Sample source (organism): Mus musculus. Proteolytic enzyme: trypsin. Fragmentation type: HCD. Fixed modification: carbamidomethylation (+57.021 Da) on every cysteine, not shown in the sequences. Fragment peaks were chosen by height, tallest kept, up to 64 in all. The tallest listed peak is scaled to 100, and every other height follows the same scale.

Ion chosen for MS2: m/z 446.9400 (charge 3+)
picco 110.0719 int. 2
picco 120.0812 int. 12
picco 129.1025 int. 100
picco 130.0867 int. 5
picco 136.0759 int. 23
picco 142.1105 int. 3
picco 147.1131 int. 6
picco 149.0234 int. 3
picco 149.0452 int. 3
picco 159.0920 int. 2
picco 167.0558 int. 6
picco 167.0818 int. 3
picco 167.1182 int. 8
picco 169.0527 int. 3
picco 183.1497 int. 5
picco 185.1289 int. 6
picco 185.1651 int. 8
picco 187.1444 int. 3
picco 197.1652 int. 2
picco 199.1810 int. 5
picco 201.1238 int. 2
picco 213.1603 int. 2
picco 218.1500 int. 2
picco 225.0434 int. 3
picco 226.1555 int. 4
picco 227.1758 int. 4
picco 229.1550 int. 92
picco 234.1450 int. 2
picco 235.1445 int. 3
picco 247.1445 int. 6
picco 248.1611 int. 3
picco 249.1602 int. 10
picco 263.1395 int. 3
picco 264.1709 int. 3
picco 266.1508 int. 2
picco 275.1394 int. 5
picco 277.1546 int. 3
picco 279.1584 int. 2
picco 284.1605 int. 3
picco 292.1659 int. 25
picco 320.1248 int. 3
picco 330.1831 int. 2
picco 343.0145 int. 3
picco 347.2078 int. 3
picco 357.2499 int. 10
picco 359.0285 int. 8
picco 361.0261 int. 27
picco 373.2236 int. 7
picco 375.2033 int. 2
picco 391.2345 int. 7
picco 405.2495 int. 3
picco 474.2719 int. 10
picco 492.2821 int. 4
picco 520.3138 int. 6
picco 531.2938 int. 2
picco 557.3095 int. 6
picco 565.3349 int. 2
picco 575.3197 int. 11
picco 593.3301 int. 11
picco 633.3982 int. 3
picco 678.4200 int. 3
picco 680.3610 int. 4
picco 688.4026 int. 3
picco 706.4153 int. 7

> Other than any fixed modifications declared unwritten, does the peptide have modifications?
None.

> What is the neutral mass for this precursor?
(m/z − 1.00728) × 3 = 1337.798 Da.

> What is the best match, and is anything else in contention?
KYVTTLLYKPI [near certain]

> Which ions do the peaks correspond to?
136.0759 immonium Y | 199.1810 int(LL-CO) | 201.1238 int(VT) | 226.1555 int(KP) | 227.1758 int(LL) | 229.1550 y2 | 235.1445 int(YV-CO) | 249.1602 int(LY-CO) | 263.1395 int(YV) | 264.1709 a2 | 275.1394 b2-NH3 | 277.1546 int(LY) | 292.1659 b2 | 357.2499 y3 | 373.2236 b3-H2O | 391.2345 b3 | 405.2495 int(LYK) | 474.2719 b4-H2O | 492.2821 b4 | 520.3138 y4 | 565.3349 a5 | 575.3197 b5-H2O | 593.3301 b5 | 633.3982 y5 | 678.4200 a6 | 688.4026 b6-H2O | 706.4153 b6

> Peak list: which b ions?
b2, b3, b4, b5 and b6.

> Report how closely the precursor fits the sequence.
With a calculated m/z of 446.9392, the error comes to +1.7 ppm.